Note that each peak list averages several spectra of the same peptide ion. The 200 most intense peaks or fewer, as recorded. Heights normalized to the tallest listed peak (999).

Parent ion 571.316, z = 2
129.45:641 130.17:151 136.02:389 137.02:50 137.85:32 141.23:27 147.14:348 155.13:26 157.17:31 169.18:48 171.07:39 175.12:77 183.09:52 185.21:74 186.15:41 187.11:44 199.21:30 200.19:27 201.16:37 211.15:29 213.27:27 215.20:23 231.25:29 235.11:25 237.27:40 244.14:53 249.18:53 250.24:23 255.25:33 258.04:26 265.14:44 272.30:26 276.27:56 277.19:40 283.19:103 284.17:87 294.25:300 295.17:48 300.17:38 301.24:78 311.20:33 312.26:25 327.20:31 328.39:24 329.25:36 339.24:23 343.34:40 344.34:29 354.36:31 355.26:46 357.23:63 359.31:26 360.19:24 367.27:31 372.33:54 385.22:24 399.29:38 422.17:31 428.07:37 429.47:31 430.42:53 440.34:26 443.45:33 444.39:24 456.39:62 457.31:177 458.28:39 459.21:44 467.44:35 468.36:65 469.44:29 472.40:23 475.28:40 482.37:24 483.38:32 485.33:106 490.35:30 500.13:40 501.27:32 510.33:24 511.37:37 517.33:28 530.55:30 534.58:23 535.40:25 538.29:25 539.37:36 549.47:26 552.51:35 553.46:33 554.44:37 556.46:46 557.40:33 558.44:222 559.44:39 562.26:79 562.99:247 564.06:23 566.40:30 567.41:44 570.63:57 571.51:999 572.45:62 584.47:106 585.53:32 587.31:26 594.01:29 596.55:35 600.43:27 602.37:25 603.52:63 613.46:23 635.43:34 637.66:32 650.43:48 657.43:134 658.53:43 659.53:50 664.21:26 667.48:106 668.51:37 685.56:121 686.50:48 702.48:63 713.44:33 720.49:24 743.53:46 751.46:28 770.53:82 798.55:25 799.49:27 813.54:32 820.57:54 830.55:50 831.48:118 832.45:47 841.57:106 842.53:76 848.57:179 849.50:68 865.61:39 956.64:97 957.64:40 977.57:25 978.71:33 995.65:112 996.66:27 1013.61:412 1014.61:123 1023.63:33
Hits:
* KGDALVTYFK (very strong)
Chemical formula: C54H84N12O15
Order taken from the database: none
Labelled peaks: 147.14 = y1; 294.25 = y2; 457.31 = y3; 558.44 = y4; 657.43 = y5; 770.53 = y6; 841.57 = y7; 956.64 = y8; 1013.61 = y9; 301.24 = b3; 372.33 = b4; 485.33 = b5; 584.47 = b6; 685.56 = b7; 848.57 = b8; 995.65 = b9; 130.17 = y1-NH3; 276.27 = y2-H2O; 440.34 = y3-NH3; 169.18 = b2-NH3; 283.19 = b3-H2O; 355.26 = b4-NH3; 468.36 = b5-NH3; 566.40 = b6-H2O; 567.41 = b6-NH3; 667.48 = b7-H2O; 830.55 = b8-H2O; 831.48 = b8-NH3; 977.57 = b9-H2O; 820.57 = a8; 562.26 = precursor-H2O 2+; 136.02 = imm(Y); 458.28 = y3 isotope; 559.44 = y4 isotope; 585.53 = b6 isotope; 658.53 = y5 isotope; 686.50 = b7 isotope; 832.45 = b8-NH3 isotope; 849.50 = b8 isotope; 957.64 = y8 isotope; 1014.61 = y9 isotope

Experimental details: Organism: Zea mays. Fragmentation used: HCD. Expect fragment mass errors of up to 0.5 m/z.